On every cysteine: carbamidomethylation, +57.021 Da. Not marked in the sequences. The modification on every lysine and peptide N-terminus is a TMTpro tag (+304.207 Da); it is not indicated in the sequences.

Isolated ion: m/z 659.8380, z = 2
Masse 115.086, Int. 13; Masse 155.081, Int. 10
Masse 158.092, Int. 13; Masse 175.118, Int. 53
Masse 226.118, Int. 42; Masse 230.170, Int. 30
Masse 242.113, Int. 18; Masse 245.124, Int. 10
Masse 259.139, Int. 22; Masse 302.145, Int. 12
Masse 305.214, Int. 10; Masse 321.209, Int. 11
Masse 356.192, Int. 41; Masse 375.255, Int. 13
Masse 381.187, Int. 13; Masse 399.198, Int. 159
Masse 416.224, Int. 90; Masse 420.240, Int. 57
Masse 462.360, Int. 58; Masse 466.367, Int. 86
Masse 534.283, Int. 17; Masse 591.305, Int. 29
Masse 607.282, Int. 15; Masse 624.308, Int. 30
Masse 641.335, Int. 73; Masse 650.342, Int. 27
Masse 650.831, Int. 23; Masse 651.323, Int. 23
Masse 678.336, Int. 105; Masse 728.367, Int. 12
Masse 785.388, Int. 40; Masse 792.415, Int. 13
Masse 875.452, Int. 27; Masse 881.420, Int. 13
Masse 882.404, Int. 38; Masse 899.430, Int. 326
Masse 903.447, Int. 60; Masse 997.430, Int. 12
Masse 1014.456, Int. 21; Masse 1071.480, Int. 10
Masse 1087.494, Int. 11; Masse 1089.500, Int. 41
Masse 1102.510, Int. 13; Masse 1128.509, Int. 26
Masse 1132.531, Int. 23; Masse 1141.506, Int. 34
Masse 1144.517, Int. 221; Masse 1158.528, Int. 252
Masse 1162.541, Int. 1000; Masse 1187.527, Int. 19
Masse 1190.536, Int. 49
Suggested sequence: DNGSPQPGSR (prob. 0.99)
Theoretical neutral mass: 1317.6598 Da; Precursor error: +1.3 ppm; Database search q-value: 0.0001; Observed mass: 1317.661 Da; Residues whose order the peaks leave open: P5-Q6, P7-S9
Fragment annotation:
Masse 115.086, Int. 13 = n/a; Masse 155.081, Int. 10 = n/a
Masse 158.092, Int. 13 = y1-NH3; Masse 175.118, Int. 53 = y1
Masse 226.118, Int. 42 = n/a; Masse 230.170, Int. 30 = n/a
Masse 242.113, Int. 18 = internal-GSP; Masse 245.124, Int. 10 = y2-NH3
Masse 259.139, Int. 22 = n/a; Masse 302.145, Int. 12 = y3-NH3
Masse 305.214, Int. 10 = intact tag; Masse 321.209, Int. 11 = n/a
Masse 356.192, Int. 41 = n/a; Masse 375.255, Int. 13 = n/a
Masse 381.187, Int. 13 = n/a; Masse 399.198, Int. 159 = y4-NH3
Masse 416.224, Int. 90 = y4; Masse 420.240, Int. 57 = b1
Masse 462.360, Int. 58 = n/a; Masse 466.367, Int. 86 = n/a
Masse 534.283, Int. 17 = b2; Masse 591.305, Int. 29 = b3
Masse 607.282, Int. 15 = n/a; Masse 624.308, Int. 30 = y6-NH3
Masse 641.335, Int. 73 = y6; Masse 650.342, Int. 27 = a4
Masse 650.831, Int. 23 = prec-H2O++; Masse 651.323, Int. 23 = prec-NH3++
Masse 678.336, Int. 105 = b4; Masse 728.367, Int. 12 = y7
Masse 785.388, Int. 40 = y8; Masse 792.415, Int. 13 = n/a
Masse 875.452, Int. 27 = a6; Masse 881.420, Int. 13 = y9-H2O
Masse 882.404, Int. 38 = y9-NH3; Masse 899.430, Int. 326 = y9
Masse 903.447, Int. 60 = b6; Masse 997.430, Int. 12 = n/a
Masse 1014.456, Int. 21 = n/a; Masse 1071.480, Int. 10 = n/a
Masse 1087.494, Int. 11 = n/a; Masse 1089.500, Int. 41 = n/a
Masse 1102.510, Int. 13 = n/a; Masse 1128.509, Int. 26 = n/a
Masse 1132.531, Int. 23 = n/a; Masse 1141.506, Int. 34 = n/a
Masse 1144.517, Int. 221 = n/a; Masse 1158.528, Int. 252 = n/a
Masse 1162.541, Int. 1000 = n/a; Masse 1187.527, Int. 19 = n/a
Masse 1190.536, Int. 49 = n/a

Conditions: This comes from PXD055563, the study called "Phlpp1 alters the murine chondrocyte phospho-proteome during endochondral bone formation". The sample originates from Mus musculus. The proteins had been digested by trypsin. Data were collected on Orbitrap Fusion Lumos.